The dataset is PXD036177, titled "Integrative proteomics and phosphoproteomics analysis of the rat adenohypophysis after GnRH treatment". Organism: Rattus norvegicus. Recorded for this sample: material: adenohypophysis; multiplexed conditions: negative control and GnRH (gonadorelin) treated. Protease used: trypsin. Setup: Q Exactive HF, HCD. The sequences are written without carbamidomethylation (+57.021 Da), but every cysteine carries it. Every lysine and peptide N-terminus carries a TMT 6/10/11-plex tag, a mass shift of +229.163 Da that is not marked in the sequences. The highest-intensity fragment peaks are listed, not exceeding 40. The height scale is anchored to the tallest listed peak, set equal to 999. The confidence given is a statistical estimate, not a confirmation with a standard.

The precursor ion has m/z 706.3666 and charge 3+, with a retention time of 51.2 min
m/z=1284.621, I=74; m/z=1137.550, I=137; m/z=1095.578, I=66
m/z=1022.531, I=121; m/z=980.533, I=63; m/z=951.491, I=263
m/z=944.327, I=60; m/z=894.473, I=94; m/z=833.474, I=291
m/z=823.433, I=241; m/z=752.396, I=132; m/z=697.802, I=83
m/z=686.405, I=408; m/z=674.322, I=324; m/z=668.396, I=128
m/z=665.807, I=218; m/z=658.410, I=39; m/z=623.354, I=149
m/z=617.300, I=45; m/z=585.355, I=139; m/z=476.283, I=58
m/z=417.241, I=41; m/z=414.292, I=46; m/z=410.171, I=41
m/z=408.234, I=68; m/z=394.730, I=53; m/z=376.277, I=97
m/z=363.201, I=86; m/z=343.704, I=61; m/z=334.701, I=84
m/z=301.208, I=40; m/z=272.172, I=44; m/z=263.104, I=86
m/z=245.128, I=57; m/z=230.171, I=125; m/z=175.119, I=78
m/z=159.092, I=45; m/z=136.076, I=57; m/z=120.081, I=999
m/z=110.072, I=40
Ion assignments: imm F (120.081), y1 (175.119), cleaved tag (230.171), y2-17 (245.128), int. FD (263.104), b1 (301.208), y3 (363.201), int. FFD (410.171), b2 (414.292), y4 (476.283), b4 (585.355), y5 (623.354), a5 (658.410), b5-18 (668.396), b5 (686.405), y6 (752.396), y7 (823.433), b6 (833.474), y8 (894.473), y9 (951.491), b7 (980.533), y10 (1022.531), b8 (1095.578), y11 (1137.550), y12 (1284.621)
Potential peptides:
  AIGNTFFDAGAAEFLTSR (0.99)
Modified residues: only the fixed ones | Chemical formula: C93[13C]4H146N23[15N]O29 | Theoretical neutral mass: 2116.0792 Da | Error: -0.6 ppm | Bonds covered: 15 of 17 | Neutral mass: 2116.078 Da | Residues whose order the peaks leave open: G3-N4, T16-S17